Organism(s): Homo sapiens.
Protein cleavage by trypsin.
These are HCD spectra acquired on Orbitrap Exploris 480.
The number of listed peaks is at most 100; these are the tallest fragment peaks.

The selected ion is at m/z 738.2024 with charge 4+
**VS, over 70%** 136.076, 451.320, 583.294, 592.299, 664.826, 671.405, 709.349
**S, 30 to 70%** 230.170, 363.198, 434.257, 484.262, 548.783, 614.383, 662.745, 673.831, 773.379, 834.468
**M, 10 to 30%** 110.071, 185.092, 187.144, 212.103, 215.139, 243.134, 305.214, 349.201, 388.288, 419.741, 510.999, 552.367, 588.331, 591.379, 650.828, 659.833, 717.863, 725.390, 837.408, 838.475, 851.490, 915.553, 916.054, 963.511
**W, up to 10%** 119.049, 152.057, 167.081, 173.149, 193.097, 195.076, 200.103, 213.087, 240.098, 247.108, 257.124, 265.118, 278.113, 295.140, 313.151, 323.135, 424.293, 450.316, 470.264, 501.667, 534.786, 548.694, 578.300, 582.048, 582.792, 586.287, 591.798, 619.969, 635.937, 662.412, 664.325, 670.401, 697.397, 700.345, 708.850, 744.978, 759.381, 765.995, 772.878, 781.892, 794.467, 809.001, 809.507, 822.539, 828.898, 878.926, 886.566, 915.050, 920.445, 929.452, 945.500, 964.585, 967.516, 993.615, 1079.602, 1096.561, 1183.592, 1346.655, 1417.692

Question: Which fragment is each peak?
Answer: 451.320 y1+; 552.367 y2+; 794.467 y5+; 851.490 y6+; 1079.602 y8+; 635.937 b3++; 424.293 b3+++; 765.995 b5++; 510.999 b5+++; 822.539 b6++; 548.694 b6+++; 886.566 b7++; 591.379 b7+++; 993.615 b9++; 662.745 b9+++; 662.412 y3-H2O+; 834.468 y6-NH3+; 136.076 immonium Y; 305.214 tag ion

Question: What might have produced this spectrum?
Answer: [+304.2071]-K[+304.2071]TK[+304.2071]PYIQVDIGGGQTK[+304.2071]
Est. probability: 0.99
Apparently also in the isolation window: [+304.2071]-EPGHLEESYAQQTTLEYGYK[+304.2071], 4+, precursor 738.63. Ions: 588.331 b3+; 614.383 y2+; 671.405 y3+; 725.390 b4+; 838.475 b5+; 963.511 y5+; 967.516 b6+; 1096.561 b7+; 1183.592 b8+; 1346.655 b9+; 1417.692 b10+